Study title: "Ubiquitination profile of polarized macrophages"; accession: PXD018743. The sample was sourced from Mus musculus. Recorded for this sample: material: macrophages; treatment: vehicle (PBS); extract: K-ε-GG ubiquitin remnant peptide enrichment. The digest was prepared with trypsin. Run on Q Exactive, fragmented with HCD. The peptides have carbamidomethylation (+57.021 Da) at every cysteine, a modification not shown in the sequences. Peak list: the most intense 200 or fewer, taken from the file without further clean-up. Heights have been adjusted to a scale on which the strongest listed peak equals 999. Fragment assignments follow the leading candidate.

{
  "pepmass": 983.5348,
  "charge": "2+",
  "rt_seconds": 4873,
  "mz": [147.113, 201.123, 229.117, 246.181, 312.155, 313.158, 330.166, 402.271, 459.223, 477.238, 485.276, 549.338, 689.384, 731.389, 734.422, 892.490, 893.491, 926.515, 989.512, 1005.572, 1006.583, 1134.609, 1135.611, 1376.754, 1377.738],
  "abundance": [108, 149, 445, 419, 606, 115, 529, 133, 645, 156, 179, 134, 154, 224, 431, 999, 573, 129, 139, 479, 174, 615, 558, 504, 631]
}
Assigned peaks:
y1	147.113
a2	201.123
b2	229.117
y2	246.181
b3-H2O	312.155
b3-H2O M+1	313.158
b3	330.166
y4	402.271
b4-H2O	459.223
b4	477.238
y5	549.338
y7	734.422
y9	892.490
y9 M+1	893.491
y10	1005.572
y10 M+1	1006.583
y11	1134.609
y11 M+1	1135.611
y12	1376.754
Top hit: DLTFLK[GG]ELGTGQFGVVK 99%
Modified residues: a diglycine remnant of ubiquitin on K6; Formula: C90H144N22O27; Mass error: -1.1 ppm; Intensity explained: 84%; Bonds covered: 12 of 16; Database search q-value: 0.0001; Order not fixed by the main ion series: D1-L2, G9-T10, G11-Q12, G14-V15